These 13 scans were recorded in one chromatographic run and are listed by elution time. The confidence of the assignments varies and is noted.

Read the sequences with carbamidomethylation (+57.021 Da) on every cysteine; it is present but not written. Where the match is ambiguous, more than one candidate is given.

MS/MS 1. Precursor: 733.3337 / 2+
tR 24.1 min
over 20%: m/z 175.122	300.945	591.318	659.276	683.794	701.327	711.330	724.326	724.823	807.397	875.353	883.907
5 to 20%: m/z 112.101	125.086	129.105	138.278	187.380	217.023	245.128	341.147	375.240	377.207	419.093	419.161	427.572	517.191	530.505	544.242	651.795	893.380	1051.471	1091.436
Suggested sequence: REEEDTDSEISR - 0.99
PTMs: none
Molecular formula: C56H92N18O28
Share of listed intensity explained: 53%
Backbone bonds with an ion: 6 of 11
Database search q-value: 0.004
Species: Brochothrix thermosphacta
Residues whose order the peaks leave open: R1-E3, T6-D7, S8-E9, I10-S11
Assignments: 175.122 [y1]; 375.240 [y3]; 591.318 [y5]; 807.397 [y7]; 1051.471 [y9]; 544.242 [b4]; 659.276 [b5]; 875.353 [b7]; 1091.436 [b9]; 245.128 [y2-NH3]; 724.326 [precursor-H2O²⁺]; 724.823 [precursor-NH3²⁺]

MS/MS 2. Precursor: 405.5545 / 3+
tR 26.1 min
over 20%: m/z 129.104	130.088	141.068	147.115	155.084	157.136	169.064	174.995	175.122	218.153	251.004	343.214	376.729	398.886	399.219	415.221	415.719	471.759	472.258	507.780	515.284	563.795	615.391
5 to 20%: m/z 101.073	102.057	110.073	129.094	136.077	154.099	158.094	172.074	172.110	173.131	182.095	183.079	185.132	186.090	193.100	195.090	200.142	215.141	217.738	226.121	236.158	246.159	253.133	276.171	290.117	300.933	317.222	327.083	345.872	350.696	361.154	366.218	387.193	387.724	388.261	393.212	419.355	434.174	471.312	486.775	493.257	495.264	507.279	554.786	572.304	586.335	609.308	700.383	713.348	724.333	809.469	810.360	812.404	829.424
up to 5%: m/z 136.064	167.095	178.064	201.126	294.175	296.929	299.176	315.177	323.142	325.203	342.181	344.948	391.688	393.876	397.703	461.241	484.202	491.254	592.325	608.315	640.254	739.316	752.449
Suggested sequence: ANGYGHGAVAVAK - 0.99
PTMs: none
Molecular formula: C53H83N17O16
Share of listed intensity explained: 31%
Backbone bonds with an ion: 10 of 12
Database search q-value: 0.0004
Residues whose order the peaks leave open: G7-V9
Assignments: 147.115 [y1]; 218.153 [y2]; 317.222 [y3]; 388.261 [y4]; 615.391 [y7]; 752.449 [y8]; 376.729 [y8²⁺]; 809.469 [y9]; 486.775 [y10²⁺]; 515.284 [y11²⁺]; 572.304 [y12²⁺]; 186.090 [b2]; 129.104 [y1-H2O]; 130.088 [y1-NH3]; 200.142 [y2-H2O]; 201.126 [y2-NH3]; 563.795 [y12-NH3²⁺]; 169.064 [b2-NH3]; 640.254 [b7-NH3]; 810.360 [b9-NH3]; 158.094 [a2]; 299.176 [internal GAVA]; 110.073 [H immonium]; 136.077 [Y immonium]

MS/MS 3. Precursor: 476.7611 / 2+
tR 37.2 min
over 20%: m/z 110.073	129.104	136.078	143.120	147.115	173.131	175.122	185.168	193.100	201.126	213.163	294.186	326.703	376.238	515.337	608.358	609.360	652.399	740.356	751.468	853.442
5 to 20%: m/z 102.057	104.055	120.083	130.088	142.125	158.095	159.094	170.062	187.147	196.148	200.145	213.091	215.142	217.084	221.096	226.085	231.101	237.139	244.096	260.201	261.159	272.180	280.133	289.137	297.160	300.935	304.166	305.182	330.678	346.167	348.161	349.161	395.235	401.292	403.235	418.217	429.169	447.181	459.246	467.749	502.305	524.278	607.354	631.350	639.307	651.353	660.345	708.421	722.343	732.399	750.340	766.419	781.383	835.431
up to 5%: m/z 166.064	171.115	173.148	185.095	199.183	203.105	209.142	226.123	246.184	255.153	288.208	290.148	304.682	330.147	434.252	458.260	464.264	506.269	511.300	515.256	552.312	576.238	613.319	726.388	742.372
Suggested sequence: VLTDETFK - 0.99
PTMs: none
Molecular formula: C43H69N9O15
Share of listed intensity explained: 32%
Backbone bonds with an ion: 7 of 7
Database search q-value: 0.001
Residues whose order the peaks leave open: none
Assignments: 147.115 [y1]; 294.186 [y2]; 395.235 [y3]; 524.278 [y4]; 639.307 [y5]; 740.356 [y6]; 853.442 [y7]; 213.163 [b2]; 129.104 [y1-H2O]; 130.088 [y1-NH3]; 506.269 [y4-H2O]; 722.343 [y6-H2O]; 835.431 [y7-H2O]; 418.217 [y7-H2O²⁺]; 185.168 [a2]; 447.181 [internal TDET]; 102.057 [E immonium]; 120.083 [F immonium]
Probably mixed in: SIVHNILR, charge 2, m/z 476.30; its peaks: 175.122 [y1]; 201.126 [b2]; 288.208 [y2]; 401.292 [y3]; 515.337 [y4]; 652.399 [y5]; 751.468 [y6]

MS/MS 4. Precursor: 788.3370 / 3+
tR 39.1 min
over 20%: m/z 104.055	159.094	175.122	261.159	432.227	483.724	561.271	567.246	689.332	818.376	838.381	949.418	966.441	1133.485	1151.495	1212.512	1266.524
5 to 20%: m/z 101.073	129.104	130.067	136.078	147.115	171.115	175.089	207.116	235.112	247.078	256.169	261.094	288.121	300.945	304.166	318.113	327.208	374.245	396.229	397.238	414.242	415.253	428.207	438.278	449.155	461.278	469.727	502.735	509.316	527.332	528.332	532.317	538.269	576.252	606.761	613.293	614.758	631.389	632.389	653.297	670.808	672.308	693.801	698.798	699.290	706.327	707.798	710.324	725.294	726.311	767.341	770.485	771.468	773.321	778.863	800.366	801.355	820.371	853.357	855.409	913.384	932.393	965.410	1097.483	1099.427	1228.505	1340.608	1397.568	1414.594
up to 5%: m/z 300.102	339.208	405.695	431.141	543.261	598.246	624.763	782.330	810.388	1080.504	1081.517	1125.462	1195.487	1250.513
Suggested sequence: IGETHDGGAQMDW(ox)MEQEQER - 0.70; alternatively IGETHDGGAQMDWM(ox)EQEQER - 0.30
Species: Brochothrix thermosphacta
Assignments, assuming the first: 175.122 [y1]; 304.166 [y2]; 432.227 [y3]; 561.271 [y4]; 689.332 [y5]; 818.376 [y6]; 949.418 [y7]; 1151.495 [y8]; 576.252 [y8²⁺]; 1266.524 [y9]; 1397.568 [y10]; 699.290 [y10²⁺]; 1125.462 [y19²⁺]; 171.115 [b2]; 538.269 [b5]; 653.297 [b6]; 710.324 [b7]; 767.341 [b8]; 838.381 [b9]; 966.441 [b10]; 483.724 [b10²⁺]; 1097.483 [b11]; 1212.512 [b12]; 606.761 [b12²⁺]; 1414.594 [b13]; 707.798 [b13²⁺]; 773.321 [b14²⁺]; 543.261 [y4-H2O]; 672.308 [y5-NH3]; 800.366 [y6-H2O]; 801.355 [y6-NH3]; 932.393 [y7-NH3]; 1133.485 [y8-H2O]; 567.246 [y8-H2O²⁺]; 624.763 [y9-H2O²⁺]; 820.371 [b9-H2O]; 1195.487 [b12-NH3]; 598.246 [b12-NH3²⁺]; 698.798 [b13-H2O²⁺]; 810.388 [a9]; 782.330 [precursor-H2O³⁺]; 247.078 [internal MD]; 261.094 [internal ME]; 288.121 [internal GET]; 318.113 [internal DW(ox)]; 449.155 [internal MDW(ox)]; 101.073 [Q immonium]; 104.055 [M immonium]; 159.094 [W immonium]

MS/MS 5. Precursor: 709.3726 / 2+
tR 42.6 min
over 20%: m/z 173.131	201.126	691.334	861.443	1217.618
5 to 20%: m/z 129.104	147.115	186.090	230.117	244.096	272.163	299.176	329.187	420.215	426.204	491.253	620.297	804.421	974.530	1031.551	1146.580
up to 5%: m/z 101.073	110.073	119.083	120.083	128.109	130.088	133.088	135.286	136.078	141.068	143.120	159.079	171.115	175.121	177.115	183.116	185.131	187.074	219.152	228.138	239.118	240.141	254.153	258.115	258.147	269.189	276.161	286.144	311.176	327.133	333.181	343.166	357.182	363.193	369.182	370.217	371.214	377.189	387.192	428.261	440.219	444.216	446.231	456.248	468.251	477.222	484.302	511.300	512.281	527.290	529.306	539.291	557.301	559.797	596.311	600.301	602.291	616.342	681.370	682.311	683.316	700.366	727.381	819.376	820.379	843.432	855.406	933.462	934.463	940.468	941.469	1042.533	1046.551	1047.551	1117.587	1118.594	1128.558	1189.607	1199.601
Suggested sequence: TVADGLGLAEAGSEK - 0.99
PTMs: none
Molecular formula: C59H100N16O24
Share of listed intensity explained: 76%
Backbone bonds with an ion: 13 of 14
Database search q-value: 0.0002
Residues whose order the peaks leave open: T1-V2
Assignments: 147.115 [y1]; 276.161 [y2]; 363.193 [y3]; 420.215 [y4]; 491.253 [y5]; 620.297 [y6]; 691.334 [y7]; 804.421 [y8]; 861.443 [y9]; 974.530 [y10]; 1031.551 [y11]; 1146.580 [y12]; 1217.618 [y13]; 201.126 [b2]; 272.163 [b3]; 387.192 [b4]; 444.216 [b5]; 557.301 [b6]; 129.104 [y1-H2O]; 130.088 [y1-NH3]; 258.147 [y2-H2O]; 602.291 [y6-H2O]; 843.432 [y9-H2O]; 1199.601 [y13-H2O]; 600.301 [y13-H2O²⁺]; 183.116 [b2-H2O]; 254.153 [b3-H2O]; 369.182 [b4-H2O]; 426.204 [b5-H2O]; 539.291 [b6-H2O]; 596.311 [b7-H2O]; 173.131 [a2]; 529.306 [a6]; 700.366 [precursor-H2O²⁺]; 143.120 [internal VA-CO]; 159.079 [internal AD-CO]; 171.115 [internal VA]; 185.131 [internal LA]; 187.074 [internal AD]; 228.138 [internal GLG]; 244.096 [internal ADG]; 286.144 [internal VAD]; 343.166 [internal VADG]; 357.182 [internal ADGL]

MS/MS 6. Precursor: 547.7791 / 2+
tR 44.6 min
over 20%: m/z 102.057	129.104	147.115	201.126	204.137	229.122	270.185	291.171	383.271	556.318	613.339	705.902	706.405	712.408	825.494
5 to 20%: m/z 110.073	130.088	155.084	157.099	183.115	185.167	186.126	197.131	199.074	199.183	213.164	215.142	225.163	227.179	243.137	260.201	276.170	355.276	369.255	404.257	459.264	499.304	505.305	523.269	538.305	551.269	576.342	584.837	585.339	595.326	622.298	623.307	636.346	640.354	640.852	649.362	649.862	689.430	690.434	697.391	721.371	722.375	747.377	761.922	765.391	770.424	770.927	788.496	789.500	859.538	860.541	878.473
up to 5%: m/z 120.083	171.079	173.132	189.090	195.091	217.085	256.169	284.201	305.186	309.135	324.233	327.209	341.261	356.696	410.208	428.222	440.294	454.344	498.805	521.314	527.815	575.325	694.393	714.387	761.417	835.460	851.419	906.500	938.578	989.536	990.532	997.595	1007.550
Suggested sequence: ESLEDNFIK - 0.90
PTMs: none
Molecular formula: C48H75N11O18
Share of listed intensity explained: 13%
Backbone bonds with an ion: 6 of 8
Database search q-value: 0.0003
Species: Brochothrix thermosphacta
Residues whose order the peaks leave open: E1-S2, N6-F7
Assignments: 147.115 [y1]; 260.201 [y2]; 521.314 [y4]; 636.346 [y5]; 765.391 [y6]; 878.473 [y7]; 217.085 [b2]; 129.104 [y1-H2O]; 130.088 [y1-NH3]; 747.377 [y6-H2O]; 199.074 [b2-H2O]; 102.057 [a1]; 189.090 [a2]; 120.083 [F immonium]
Probably mixed in: GVLLVGPPGTGK, charge 2, m/z 547.84; its peaks: 157.099 [b2]; 204.137 [y2]; 270.185 [b3]; 305.186 [y3]; 383.271 [b4]; 459.264 [y5]; 556.318 [y6]; 613.339 [y7]; 712.408 [y8]; 825.494 [y9]; 938.578 [y10]

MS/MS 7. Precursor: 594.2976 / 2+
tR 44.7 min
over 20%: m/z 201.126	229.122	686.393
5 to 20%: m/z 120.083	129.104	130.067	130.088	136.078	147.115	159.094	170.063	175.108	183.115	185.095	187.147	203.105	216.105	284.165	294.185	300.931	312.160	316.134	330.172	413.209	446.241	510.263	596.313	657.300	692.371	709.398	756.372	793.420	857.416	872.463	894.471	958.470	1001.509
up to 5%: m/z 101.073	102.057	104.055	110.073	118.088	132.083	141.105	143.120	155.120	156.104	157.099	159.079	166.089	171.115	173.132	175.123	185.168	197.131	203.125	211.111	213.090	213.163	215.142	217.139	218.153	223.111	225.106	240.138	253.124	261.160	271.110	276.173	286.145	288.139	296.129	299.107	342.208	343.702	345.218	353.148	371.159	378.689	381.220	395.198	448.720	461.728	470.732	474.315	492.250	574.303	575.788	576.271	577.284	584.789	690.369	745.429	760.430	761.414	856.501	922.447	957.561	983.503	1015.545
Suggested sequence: WEYLSQYAK - 0.99
PTMs: none
Molecular formula: C57H78N12O16
Share of listed intensity explained: 35%
Backbone bonds with an ion: 7 of 8
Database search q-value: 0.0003
Species: Brochothrix thermosphacta
Residues whose order the peaks leave open: S5-Q6
Assignments: 147.115 [y1]; 218.153 [y2]; 381.220 [y3]; 596.313 [y5]; 709.398 [y6]; 872.463 [y7]; 1001.509 [y8]; 316.134 [b2]; 129.104 [y1-H2O]; 130.088 [y1-NH3]; 201.126 [y2-NH3]; 492.250 [y4-NH3]; 692.371 [y6-NH3]; 983.503 [y8-H2O]; 288.139 [a2]; 101.073 [Q immonium]; 102.057 [E immonium]; 136.078 [Y immonium]; 159.094 [W immonium]
Probably mixed in: DLTTVM(ox)SEFK, charge 2, m/z 593.80; its peaks: 229.122 [b2]; 294.185 [y2]; 330.172 [b3]; 510.263 [y4]; 657.300 [y5]; 756.372 [y6]; 857.416 [y7]; 958.470 [y8]

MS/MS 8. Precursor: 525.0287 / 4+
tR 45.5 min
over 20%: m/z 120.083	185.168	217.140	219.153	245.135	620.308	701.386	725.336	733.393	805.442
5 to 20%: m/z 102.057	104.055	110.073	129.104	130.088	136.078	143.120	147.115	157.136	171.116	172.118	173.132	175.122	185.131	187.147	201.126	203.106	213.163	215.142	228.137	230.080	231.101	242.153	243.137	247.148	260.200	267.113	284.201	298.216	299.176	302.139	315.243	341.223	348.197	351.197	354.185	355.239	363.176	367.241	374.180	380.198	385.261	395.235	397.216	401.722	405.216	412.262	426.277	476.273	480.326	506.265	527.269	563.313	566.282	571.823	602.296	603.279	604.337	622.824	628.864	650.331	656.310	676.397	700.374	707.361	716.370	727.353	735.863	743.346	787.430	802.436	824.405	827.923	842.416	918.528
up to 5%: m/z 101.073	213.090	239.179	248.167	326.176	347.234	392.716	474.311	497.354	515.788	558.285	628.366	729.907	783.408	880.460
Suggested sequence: VLTEALGNSFDHIHSSELK - 0.90
PTMs: none
Molecular formula: C92H145N25O31
Share of listed intensity explained: 15%
Backbone bonds with an ion: 8 of 18
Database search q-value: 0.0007
Species: Brochothrix thermosphacta
Residues whose order the peaks leave open: V1-L2, T3-E4, A5-L6, G7-N8, S9-I13, S15-E17
Assignments: 147.115 [y1]; 260.200 [y2]; 563.313 [y5]; 700.374 [y6]; 650.331 [y11²⁺]; 735.863 [y13²⁺]; 827.923 [y15²⁺]; 213.163 [b2]; 129.104 [y1-H2O]; 130.088 [y1-NH3]; 727.353 [y13-NH3²⁺]; 783.408 [y14-H2O²⁺]; 185.168 [a2]; 102.057 [E immonium]; 110.073 [H immonium]; 120.083 [F immonium]
Probably mixed in: FVTPQIMGR, charge 2, m/z 524.79; its peaks: 175.122 [y1]; 247.148 [b2]; 348.197 [b3]; 476.273 [y4]; 604.337 [y5]; 701.386 [y6]; 802.436 [y7]

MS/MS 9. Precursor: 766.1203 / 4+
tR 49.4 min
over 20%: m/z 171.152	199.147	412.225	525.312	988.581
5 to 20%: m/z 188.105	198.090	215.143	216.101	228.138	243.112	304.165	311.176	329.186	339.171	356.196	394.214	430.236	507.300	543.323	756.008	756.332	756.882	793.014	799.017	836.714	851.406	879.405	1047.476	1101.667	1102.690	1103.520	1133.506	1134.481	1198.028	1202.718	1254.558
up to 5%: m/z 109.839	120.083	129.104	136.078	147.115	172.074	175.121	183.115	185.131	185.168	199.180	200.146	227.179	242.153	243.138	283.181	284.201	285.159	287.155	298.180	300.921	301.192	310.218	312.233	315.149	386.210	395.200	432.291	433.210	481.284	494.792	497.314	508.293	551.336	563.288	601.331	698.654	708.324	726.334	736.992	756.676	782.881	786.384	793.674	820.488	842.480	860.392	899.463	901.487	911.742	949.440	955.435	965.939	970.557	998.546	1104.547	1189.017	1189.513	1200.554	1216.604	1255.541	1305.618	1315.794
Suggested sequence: VVLNGALEGDYNDHIEFINREDDEER - 0.99
PTMs: none
Molecular formula: C130H197N37O49
Share of listed intensity explained: 29%
Backbone bonds with an ion: 16 of 25
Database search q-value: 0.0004
Species: Brochothrix thermosphacta
Residues whose order the peaks leave open: N12-D13, E16-D23
Assignments: 175.121 [y1]; 304.165 [y2]; 433.210 [y3]; 726.334 [y11²⁺]; 782.881 [y12²⁺]; 851.406 [y13²⁺]; 965.939 [y15²⁺]; 1047.476 [y16²⁺]; 698.654 [y16³⁺]; 736.992 [y17³⁺]; 1133.506 [y18²⁺]; 756.008 [y18³⁺]; 1198.028 [y19²⁺]; 799.017 [y19³⁺]; 1254.558 [y20²⁺]; 836.714 [y20³⁺]; 860.392 [y21³⁺]; 879.405 [y22³⁺]; 199.147 [b2]; 312.233 [b3]; 1189.017 [y19-H2O²⁺]; 1189.513 [y19-NH3²⁺]; 171.152 [a2]; 242.153 [internal GAL]; 243.112 [internal NGA]; 285.159 [internal LNG]; 356.196 [internal LNGA]; 120.083 [F immonium]; 136.078 [Y immonium]
Probably mixed in: NTLTLPASTTVTAIK, charge 2, m/z 765.95; its peaks: 147.115 [y1]; 216.101 [b2]; 329.186 [b3]; 430.236 [b4]; 432.291 [y4]; 543.323 [b5]; 820.488 [y8]; 988.581 [y10]; 1101.667 [y11]; 1202.718 [y12]; 1315.794 [y13]

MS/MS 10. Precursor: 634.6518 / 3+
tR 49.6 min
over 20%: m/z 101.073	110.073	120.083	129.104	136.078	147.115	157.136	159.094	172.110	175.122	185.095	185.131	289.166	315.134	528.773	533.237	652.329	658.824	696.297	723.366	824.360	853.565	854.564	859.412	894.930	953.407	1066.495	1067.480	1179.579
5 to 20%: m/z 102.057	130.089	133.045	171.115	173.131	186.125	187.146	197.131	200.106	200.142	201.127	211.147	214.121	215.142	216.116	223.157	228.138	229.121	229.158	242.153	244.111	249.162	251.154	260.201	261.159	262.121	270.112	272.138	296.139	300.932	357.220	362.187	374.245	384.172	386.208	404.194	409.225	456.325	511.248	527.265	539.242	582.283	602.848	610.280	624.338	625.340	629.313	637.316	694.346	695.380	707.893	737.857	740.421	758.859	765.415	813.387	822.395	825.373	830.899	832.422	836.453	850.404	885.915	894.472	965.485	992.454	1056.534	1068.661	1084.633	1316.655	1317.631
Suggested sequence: IAGWSAHIIEQYEDNR - 0.99
PTMs: none
Molecular formula: C84H124N24O27
Share of listed intensity explained: 53%
Backbone bonds with an ion: 15 of 15
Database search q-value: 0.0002
Species: Brochothrix thermosphacta
Residues whose order the peaks leave open: none
Assignments: 175.122 [y1]; 289.166 [y2]; 404.194 [y3]; 533.237 [y4]; 696.297 [y5]; 824.360 [y6]; 953.407 [y7]; 1066.495 [y8]; 1179.579 [y9]; 658.824 [y10²⁺]; 694.346 [y11²⁺]; 737.857 [y12²⁺]; 830.899 [y13²⁺]; 859.412 [y14²⁺]; 894.930 [y15²⁺]; 185.131 [b2]; 242.153 [b3]; 723.366 [b7]; 362.187 [b7²⁺]; 836.453 [b8]; 272.138 [y2-NH3]; 822.395 [y13-NH3²⁺]; 850.404 [y14-H2O²⁺]; 157.136 [a2]; 216.116 [internal GW-CO]; 223.157 [internal HI-CO]; 244.111 [internal GW]; 251.154 [internal HI]; 296.139 [internal SAH]; 409.225 [internal SAHI]; 101.073 [Q immonium]; 102.057 [E immonium]; 110.073 [H immonium]; 136.078 [Y immonium]; 159.094 [W immonium]

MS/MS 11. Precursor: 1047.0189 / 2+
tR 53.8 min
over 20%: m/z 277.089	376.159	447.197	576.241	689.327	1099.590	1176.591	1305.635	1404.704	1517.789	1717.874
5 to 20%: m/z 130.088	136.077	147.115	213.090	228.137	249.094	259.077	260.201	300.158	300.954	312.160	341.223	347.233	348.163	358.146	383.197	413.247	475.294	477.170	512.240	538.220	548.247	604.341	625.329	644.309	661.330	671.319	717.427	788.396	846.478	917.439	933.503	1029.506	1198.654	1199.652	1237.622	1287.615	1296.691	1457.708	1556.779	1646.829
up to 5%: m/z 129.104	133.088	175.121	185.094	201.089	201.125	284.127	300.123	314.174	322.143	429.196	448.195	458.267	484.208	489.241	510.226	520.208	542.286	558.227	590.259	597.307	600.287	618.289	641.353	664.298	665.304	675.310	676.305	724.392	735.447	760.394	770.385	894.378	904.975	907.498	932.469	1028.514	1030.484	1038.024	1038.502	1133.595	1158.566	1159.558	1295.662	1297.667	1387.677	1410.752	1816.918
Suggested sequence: M(ox)EVAELVEENSELEQSLK - 0.99
PTMs: oxidation on M1
Molecular formula: C87H145N21O36S
Share of listed intensity explained: 73%
Backbone bonds with an ion: 14 of 17
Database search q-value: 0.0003
Species: Brochothrix thermosphacta
Residues whose order the peaks leave open: M1-E2, E9-N10, S11-E12
Assignments: 147.115 [y1]; 260.201 [y2]; 347.233 [y3]; 475.294 [y4]; 604.341 [y5]; 717.427 [y6]; 933.503 [y8]; 1176.591 [y10]; 1305.635 [y11]; 1404.704 [y12]; 1517.789 [y13]; 1646.829 [y14]; 1717.874 [y15]; 277.089 [b2]; 376.159 [b3]; 447.197 [b4]; 576.241 [b5]; 689.327 [b6]; 788.396 [b7]; 917.439 [b8]; 129.104 [y1-H2O]; 130.088 [y1-NH3]; 458.267 [y4-NH3]; 1159.558 [y10-NH3]; 1287.615 [y11-H2O]; 1387.677 [y12-NH3]; 213.090 [b2-CH4SO]; 259.077 [b2-H2O]; 312.160 [b3-CH4SO]; 358.146 [b3-H2O]; 383.197 [b4-CH4SO]; 512.240 [b5-CH4SO]; 558.227 [b5-H2O]; 625.329 [b6-CH4SO]; 671.319 [b6-H2O]; 724.392 [b7-CH4SO]; 770.385 [b7-H2O]; 249.094 [a2]; 348.163 [a3]; 548.247 [a5]; 661.330 [a6]; 1038.502 [precursor-NH3²⁺]; 201.089 [internal AE]; 201.125 [internal SL]; 300.158 [internal EVA]; 314.174 [internal AEL]; 413.247 [internal VAEL]

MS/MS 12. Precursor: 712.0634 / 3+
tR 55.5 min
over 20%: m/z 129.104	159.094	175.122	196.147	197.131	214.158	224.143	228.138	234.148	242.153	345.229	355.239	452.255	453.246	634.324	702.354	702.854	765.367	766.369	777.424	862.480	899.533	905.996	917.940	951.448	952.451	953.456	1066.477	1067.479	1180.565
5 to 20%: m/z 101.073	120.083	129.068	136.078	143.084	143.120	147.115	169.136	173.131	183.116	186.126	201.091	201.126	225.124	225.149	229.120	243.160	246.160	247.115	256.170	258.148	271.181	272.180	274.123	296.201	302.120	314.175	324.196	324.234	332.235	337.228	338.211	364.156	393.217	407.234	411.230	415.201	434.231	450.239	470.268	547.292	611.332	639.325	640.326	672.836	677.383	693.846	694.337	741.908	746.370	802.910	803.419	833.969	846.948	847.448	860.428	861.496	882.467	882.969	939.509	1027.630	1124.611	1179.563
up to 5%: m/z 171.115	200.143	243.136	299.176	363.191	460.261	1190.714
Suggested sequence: (pyro)-QVISGIAEYYKPEDLIGKK - 0.90
PTMs: cyclisation to pyroglutamate on the N-terminus
Molecular formula: C99H156N22O30
Share of listed intensity explained: 15%
Backbone bonds with an ion: 10 of 18
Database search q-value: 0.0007
Species: Brochothrix thermosphacta
Residues whose order the peaks leave open: Q1-I3, P12-I16, G17-K18
Assignments: 147.115 [y1]; 332.235 [y3]; 899.533 [y8]; 1027.630 [y9]; 677.383 [y11²⁺]; 741.908 [y12²⁺]; 777.424 [y13²⁺]; 833.969 [y14²⁺]; 862.480 [y15²⁺]; 905.996 [y16²⁺]; 324.196 [b3]; 411.230 [b4]; 129.104 [y1-H2O]; 393.217 [b4-H2O]; 450.239 [b5-H2O]; 183.116 [a2]; 296.201 [a3]; 101.073 [Q immonium]; 136.078 [Y immonium]
Probably mixed in: QLLDWMSSDVAR, charge 2, m/z 710.86; its peaks: 175.122 [y1]; 242.153 [b2]; 246.160 [y2]; 345.229 [y3]; 355.239 [b3]; 460.261 [y4]; 470.268 [b4]; 547.292 [y5]; 634.324 [y6]; 765.367 [y7]; 951.448 [y8]; 1066.477 [y9]; 1179.563 [y10]

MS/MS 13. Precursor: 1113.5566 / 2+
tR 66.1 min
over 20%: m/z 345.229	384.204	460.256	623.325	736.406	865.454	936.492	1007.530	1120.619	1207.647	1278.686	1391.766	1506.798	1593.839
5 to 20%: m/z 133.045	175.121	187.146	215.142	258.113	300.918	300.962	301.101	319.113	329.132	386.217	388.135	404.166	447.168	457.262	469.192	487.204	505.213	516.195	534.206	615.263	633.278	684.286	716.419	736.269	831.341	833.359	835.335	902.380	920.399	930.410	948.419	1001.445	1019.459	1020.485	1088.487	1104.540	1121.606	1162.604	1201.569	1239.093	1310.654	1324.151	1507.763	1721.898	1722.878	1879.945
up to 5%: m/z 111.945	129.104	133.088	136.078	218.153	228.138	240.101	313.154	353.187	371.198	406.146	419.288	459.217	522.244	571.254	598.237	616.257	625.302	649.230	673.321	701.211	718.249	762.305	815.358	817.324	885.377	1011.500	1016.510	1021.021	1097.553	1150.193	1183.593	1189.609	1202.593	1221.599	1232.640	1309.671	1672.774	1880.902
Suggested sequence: VSCGTQSDLASIAAELYDGLR - 0.99
PTMs: only the fixed ones
Molecular formula: C93H152N26O35S
Share of listed intensity explained: 68%
Backbone bonds with an ion: 17 of 20
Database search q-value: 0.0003
Residues whose order the peaks leave open: V1-C3, G19-L20
Assignments: 175.121 [y1]; 345.229 [y3]; 460.256 [y4]; 623.325 [y5]; 736.406 [y6]; 865.454 [y7]; 936.492 [y8]; 1007.530 [y9]; 1120.619 [y10]; 1207.647 [y11]; 1278.686 [y12]; 1391.766 [y13]; 1506.798 [y14]; 1593.839 [y15]; 1721.898 [y16]; 1879.945 [y18]; 404.166 [b4]; 505.213 [b5]; 633.278 [b6]; 835.335 [b8]; 948.419 [b9]; 1019.459 [b10]; 1011.500 [y19-H2O²⁺]; 329.132 [b3-H2O]; 487.204 [b5-H2O]; 615.263 [b6-H2O]; 817.324 [b8-H2O]; 930.410 [b9-H2O]; 1001.445 [b10-H2O]; 1088.487 [b11-H2O]; 1201.569 [b12-H2O]; 1104.540 [precursor-H2O²⁺]; 301.101 [internal CGT-H2O]; 319.113 [internal CGT]; 406.146 [internal SCGT]; 447.168 [internal CGTQ]; 133.045 [C(cam) immonium]; 136.078 [Y immonium]

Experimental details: Digestion: trypsin. MS2 spectra: HCD, acquired on Q Exactive HF-X.